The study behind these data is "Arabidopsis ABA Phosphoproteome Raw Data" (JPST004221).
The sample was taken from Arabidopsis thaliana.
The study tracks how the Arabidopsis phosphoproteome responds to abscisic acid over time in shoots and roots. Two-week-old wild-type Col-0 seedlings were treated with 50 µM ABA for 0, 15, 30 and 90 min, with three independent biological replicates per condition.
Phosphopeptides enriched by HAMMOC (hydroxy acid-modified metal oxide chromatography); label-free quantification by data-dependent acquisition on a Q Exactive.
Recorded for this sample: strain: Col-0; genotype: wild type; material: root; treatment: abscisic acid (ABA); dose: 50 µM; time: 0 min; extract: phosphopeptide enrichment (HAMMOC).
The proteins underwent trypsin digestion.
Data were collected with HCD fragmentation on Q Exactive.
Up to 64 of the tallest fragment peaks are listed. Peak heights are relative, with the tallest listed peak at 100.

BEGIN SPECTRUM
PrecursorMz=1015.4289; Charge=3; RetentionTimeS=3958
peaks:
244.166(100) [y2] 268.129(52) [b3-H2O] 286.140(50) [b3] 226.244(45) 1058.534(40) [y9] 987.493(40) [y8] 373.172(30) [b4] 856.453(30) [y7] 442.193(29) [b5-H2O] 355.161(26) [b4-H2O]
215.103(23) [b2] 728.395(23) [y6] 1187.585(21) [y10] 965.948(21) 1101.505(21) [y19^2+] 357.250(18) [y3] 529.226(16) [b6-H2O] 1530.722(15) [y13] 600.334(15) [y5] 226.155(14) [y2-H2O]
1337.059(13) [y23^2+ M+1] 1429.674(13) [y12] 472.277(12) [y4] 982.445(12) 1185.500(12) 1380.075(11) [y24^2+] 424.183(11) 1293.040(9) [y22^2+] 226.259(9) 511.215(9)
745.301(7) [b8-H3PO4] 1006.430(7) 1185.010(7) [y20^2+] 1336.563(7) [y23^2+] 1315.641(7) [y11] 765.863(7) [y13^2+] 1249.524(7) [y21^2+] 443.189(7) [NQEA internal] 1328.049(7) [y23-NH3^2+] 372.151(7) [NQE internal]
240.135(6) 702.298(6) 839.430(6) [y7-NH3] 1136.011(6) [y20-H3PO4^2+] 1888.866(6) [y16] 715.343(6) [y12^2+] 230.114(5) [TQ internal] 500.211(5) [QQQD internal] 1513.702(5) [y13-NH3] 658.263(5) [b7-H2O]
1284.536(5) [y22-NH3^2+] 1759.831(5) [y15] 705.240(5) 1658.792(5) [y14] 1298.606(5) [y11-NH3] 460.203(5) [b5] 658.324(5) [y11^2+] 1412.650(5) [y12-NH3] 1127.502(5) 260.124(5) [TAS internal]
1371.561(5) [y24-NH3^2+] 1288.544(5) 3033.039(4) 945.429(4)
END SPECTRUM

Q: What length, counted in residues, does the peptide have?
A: 27 residues long.

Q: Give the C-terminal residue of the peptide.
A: Lysine [K].

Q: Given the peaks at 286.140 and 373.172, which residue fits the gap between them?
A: For a gap of 87.032, the match is serine (S), with residue mass 87.032.

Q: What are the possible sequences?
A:
1. [Acetyl]-ATASSSES[Phospho]PSEETQTNQEAMQQQDLPK: 0.95

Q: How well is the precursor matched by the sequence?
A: +1.5 ppm, based on a calculated m/z of 1015.4273.